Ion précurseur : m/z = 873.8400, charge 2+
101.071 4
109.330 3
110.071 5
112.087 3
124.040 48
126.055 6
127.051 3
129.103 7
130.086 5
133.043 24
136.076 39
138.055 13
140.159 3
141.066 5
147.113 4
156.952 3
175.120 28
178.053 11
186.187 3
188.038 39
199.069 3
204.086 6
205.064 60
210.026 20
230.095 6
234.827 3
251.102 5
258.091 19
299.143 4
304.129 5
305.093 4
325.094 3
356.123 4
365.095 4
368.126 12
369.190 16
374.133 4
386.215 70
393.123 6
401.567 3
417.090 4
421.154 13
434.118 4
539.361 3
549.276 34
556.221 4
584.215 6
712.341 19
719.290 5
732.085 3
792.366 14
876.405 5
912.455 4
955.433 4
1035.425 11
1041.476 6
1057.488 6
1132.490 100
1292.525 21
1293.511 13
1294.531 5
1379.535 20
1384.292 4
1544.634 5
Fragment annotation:
mz,ion
175.120,y1+
386.215,y3+
549.276,y4+
712.341,y5+
1035.425,y7+
1132.490,y8+
1292.525,y9+
1379.535,y10+
205.064,b2+
368.126,b3+
369.190,y3-NH3+
141.066,b2-CH4SO+
304.129,b3-CH4SO+
230.095,int C(cam)P-CO
251.102,int YS
258.091,int C(cam)P
421.154,int PC(cam)Y
584.215,int PC(cam)YY
112.087,imm. R-NH3
133.043,imm. C(cam)
136.076,imm. Y
Proposed peptides:
* GM(ox)YSC(cam)PC(cam)YYYPNR - 0.99
Elemental formula: C76H103N19O23S3; Precursor error: +1.0 ppm; Explained intensity: 62%; Protein match: Dynein axonemal heavy chain 2 (DNAH2, Q9P225)

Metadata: Taxon: Homo sapiens. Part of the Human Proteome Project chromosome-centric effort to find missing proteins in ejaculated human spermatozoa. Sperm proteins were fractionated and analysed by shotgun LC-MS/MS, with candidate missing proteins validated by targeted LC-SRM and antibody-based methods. Experimental condition: material: ejaculated spermatozoa. Protein digestion was performed with trypsin. The spectra were recorded with HCD fragmentation.